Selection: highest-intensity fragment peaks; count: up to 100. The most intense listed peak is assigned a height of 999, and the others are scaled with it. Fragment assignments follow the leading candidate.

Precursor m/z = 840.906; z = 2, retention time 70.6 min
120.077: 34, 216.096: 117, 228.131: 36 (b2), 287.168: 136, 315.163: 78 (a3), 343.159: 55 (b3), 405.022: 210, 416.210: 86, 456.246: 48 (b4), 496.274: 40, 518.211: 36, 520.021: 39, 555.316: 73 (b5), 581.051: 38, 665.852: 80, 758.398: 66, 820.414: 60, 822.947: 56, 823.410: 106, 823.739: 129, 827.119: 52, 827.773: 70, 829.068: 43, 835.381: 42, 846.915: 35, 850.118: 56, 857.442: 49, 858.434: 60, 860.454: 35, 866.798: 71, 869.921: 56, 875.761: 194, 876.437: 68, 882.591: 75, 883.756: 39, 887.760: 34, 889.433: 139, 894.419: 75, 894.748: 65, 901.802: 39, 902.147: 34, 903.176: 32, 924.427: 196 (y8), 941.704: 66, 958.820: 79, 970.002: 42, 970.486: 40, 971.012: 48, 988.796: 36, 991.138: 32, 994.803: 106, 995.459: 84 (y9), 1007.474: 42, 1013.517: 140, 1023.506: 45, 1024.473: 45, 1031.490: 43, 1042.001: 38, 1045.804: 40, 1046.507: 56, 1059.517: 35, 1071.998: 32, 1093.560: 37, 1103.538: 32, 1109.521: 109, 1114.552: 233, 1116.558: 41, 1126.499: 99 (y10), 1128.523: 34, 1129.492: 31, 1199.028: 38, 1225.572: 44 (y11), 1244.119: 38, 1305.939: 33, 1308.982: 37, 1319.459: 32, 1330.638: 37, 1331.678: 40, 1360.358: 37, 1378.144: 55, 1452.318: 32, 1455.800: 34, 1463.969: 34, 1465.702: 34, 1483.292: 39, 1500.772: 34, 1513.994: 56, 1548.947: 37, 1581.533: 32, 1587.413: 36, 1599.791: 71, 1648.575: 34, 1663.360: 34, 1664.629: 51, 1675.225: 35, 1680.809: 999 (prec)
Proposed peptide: NIDLVMAPDDGAFFR, 0.90
Modifications: none
Chemical formula: C75H113N19O23S
Bond coverage: 6 of 14
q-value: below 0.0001
Precursor neutral mass: 1679.797 Da
Order not fixed by the main ion series: N1-I2, P8-R15

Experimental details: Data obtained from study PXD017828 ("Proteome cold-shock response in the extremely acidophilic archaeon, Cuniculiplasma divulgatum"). Sample origin: Cuniculiplasma divulgatum. Experimental condition: strain: S5 (JCM 30642T); material: cells; medium: modified DSMZ medium 88. Digestion of the proteins employed trypsin.